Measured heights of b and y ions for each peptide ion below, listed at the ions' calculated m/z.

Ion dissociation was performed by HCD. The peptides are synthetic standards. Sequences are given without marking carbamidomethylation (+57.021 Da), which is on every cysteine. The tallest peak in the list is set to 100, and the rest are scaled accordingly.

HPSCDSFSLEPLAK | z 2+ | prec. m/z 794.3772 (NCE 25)
147.11 8 y1
218.15 13 y2
235.12 100 b2
331.23 1 y3
428.29 60 y4
557.33 7 y5
580.74 5 b10^2
597.21 3 b5
629.26 5 b11^2
633.81 1 y11^2
670.41 3 y6
685.81 1 b12^2
721.32 3 b13^2
725.85 99 y13^2
757.45 5 y7
831.31 3 b7
904.51 2 y8
918.34 3 b8
991.55 9 y9
1031.43 5 b9
1106.57 5 y10
1160.47 34 b10
1266.60 9 y11
1353.64 72 y12
1370.60 5 b12
1441.64 6 b13
1450.69 15 y13

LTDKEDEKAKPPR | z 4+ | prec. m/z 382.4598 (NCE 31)
175.12 15 y1
185.12 8 y3^2
215.14 3 b2
249.16 4 y4^2
272.17 19 y2
275.84 2 y7^3
284.68 4 y5^2
348.73 14 y6^2
369.22 87 y3
399.89 25 y10^3
413.25 33 y7^2
438.23 31 y11^3
470.76 16 y8^2
471.92 100 y12^3
497.32 21 y4
535.29 41 y9^2
568.36 28 y5
599.33 37 y10^2
656.85 9 y11^2
696.45 2 y6
702.33 4 b6

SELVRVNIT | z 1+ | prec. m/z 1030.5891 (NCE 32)
217.08 25 b2
330.17 83 b3
429.23 38 b4
585.34 89 b5
602.36 16 y5
684.40 19 b6
701.43 30 y6
798.45 49 b7
814.51 100 y7
911.53 76 b8

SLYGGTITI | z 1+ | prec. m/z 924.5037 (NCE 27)
201.12 26 b2
233.15 53 y2
346.23 13 y3
364.19 34 b3
421.21 20 b4
447.28 6 y4
478.23 28 b5
504.30 5 y5
579.28 100 b6
692.36 44 b7
724.39 45 y7
793.41 41 b8

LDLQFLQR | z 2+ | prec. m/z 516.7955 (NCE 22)
175.12 21 y1
229.12 62 b2
303.18 28 y2
342.20 26 b3
346.20 5 y5^2
402.74 82 y6^2
416.26 39 y3
460.25 4 y7^2
470.26 23 b4
563.33 100 y4
617.33 12 b5
691.39 53 y5
730.41 6 b6
804.47 42 y6
858.47 4 b7
919.50 22 y7

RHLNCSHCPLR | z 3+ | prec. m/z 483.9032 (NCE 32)
175.12 41 y1
204.13 4 b3^2
261.15 18 b4^2
273.15 4 y4^2
288.20 2 y2
294.17 14 b2
341.17 15 b5^2
341.68 26 y5^2
384.68 6 b6^2
385.19 7 y6^2
385.26 90 y3
407.25 14 b3
453.21 25 b7^2
465.21 5 y7^2
521.29 26 b4
522.23 5 y8^2
533.23 21 b8^2
545.29 100 y4
578.77 7 y9^2
638.30 7 b10^2
647.30 12 y10^2
681.32 10 b5
682.35 50 y5
768.36 32 b6
769.38 26 y6
905.42 11 b7
929.41 5 y7
1043.45 3 y8
1156.54 3 y9

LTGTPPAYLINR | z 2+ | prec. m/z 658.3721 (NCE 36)
175.12 7 y1
215.14 19 b2
272.16 1 b3
289.16 3 y2
373.21 4 b4
402.25 5 y3
423.75 21 y7^2
472.27 51 y8^2
515.33 8 y4
678.39 16 y5
749.43 19 y6
846.48 69 y7
943.54 100 y8
1044.58 2 y9
1101.61 22 y10
1202.65 4 y11

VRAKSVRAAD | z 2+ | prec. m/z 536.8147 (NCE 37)
134.04 42 y1
205.08 16 y2
256.18 18 b2
399.26 54 b7^2
434.78 35 b8^2
470.30 63 b9^2
487.28 19 y9^2
531.29 15 y5
618.32 39 y6
746.42 28 y7
817.45 100 y8

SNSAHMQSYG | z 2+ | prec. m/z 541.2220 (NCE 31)
202.08 47 b2
239.10 79 y2
289.11 7 b3
314.63 4 b6^2
326.13 10 y3
360.15 1 b4
378.66 6 b7^2
397.17 8 y7^2
422.17 13 b8^2
454.19 2 y4
497.21 34 b5
503.71 1 b9^2
585.23 2 y5
628.25 40 b6
722.29 8 y6
756.31 60 b7
793.33 4 y7
843.34 100 b8
880.36 16 y8
994.40 1 y9
1006.40 1 b9

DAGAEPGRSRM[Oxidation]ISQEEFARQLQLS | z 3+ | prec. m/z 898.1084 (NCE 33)
106.05 11 y1
187.07 35 b2
244.09 100 b3
315.13 71 b4
347.19 8 y3
444.17 25 b5
499.24 37 b10^2
629.30 7 b12^2
744.44 17 y6
754.35 10 b8
801.37 13 b15^2
815.47 18 y7
841.38 8 b9
848.42 45 y14^2
962.54 36 y8
1076.55 31 y18^2
1091.58 24 y9